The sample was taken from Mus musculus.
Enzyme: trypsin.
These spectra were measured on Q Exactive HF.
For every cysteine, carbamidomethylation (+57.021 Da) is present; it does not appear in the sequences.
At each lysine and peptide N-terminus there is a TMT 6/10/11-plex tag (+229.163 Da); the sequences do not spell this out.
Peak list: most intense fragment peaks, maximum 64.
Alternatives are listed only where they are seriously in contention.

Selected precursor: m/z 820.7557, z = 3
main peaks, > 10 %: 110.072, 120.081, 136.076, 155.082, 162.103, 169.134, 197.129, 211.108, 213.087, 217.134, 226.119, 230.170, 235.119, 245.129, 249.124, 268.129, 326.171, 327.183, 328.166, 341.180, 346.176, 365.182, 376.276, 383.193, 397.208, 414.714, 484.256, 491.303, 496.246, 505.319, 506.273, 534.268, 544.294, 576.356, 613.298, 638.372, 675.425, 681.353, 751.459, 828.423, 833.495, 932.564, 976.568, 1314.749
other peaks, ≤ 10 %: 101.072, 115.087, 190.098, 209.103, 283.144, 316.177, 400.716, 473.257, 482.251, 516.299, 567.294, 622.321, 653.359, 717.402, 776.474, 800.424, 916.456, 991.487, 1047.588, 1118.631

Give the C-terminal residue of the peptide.
K (lysine).

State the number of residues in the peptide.
A total of 16 residues.

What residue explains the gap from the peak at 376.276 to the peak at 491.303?
The step is 115.027; aspartate (D) has residue mass 115.027 and matches it.

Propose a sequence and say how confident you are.
1) DQAHFYFSQMPQIFDK (high)

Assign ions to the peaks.
101.072 -> imm. Q | 110.072 -> imm. H | 120.081 -> imm. F | 136.076 -> imm. Y | 230.170 -> whole tag | 341.180 -> b4²⁺ | 376.276 -> y1 | 414.714 -> b5²⁺ | 473.257 -> b2 | 491.303 -> y2 | 496.246 -> b6²⁺ | 516.299 -> a3 | 544.294 -> b3 | 613.298 -> b8²⁺ | 638.372 -> y3 | 653.359 -> a4 | 681.353 -> b4 | 751.459 -> y4 | 800.424 -> a5 | 828.423 -> b5 | 976.568 -> y6 | 991.487 -> b6